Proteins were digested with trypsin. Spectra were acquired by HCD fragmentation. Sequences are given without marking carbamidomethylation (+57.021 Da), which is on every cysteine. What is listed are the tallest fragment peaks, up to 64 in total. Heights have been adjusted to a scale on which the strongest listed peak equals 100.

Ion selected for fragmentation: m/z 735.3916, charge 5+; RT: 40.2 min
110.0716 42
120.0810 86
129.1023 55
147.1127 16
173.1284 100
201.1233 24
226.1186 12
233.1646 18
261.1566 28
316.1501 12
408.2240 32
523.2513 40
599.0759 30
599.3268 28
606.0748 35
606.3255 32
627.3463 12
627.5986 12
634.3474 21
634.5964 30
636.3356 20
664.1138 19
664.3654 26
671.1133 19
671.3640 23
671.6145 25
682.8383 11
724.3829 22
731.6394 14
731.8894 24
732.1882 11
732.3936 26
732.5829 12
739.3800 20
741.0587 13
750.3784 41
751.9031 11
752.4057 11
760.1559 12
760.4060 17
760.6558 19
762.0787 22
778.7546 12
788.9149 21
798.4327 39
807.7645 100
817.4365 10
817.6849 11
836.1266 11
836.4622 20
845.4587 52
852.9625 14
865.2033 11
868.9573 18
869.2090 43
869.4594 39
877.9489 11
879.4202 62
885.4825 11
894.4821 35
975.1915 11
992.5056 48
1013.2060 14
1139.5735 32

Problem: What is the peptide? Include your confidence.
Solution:
1. SLDEHYHIRVNLVKTIHDLHLFIENIDFNK (high, 99%)

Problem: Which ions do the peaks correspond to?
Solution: y(1) (147.1127) | y(2) (261.1566) | y(3) (408.2240) | y(4) (523.2513) | y(5) (636.3356) | y(6) (750.3784) | y(7) (879.4202) | y(8) (992.5056) | y(9) (1139.5735) | y(12)²⁺ (751.9031) | y(14)²⁺ (877.9489) | b(2) (201.1233) | b(3) (316.1501) | b(11)²⁺ (682.8383) | b(12)²⁺ (739.3800) | b(13)²⁺ (788.9149) | b(14)²⁺ (852.9625) | b(18)³⁺ (724.3829) | b(19)³⁺ (762.0787) | b(20)³⁺ (807.7645) | b(21)³⁺ (845.4587) | b(22)³⁺ (894.4821) | b(24)³⁺ (975.1915) | b(25)³⁺ (1013.2060) | y(1)-H2O (129.1023) | a(2) (173.1284) | imm H (110.0716) | imm F (120.0810) | y(12)²⁺ isotope (752.4057)

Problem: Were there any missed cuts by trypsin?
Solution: 2 skipped, after R9 and K14.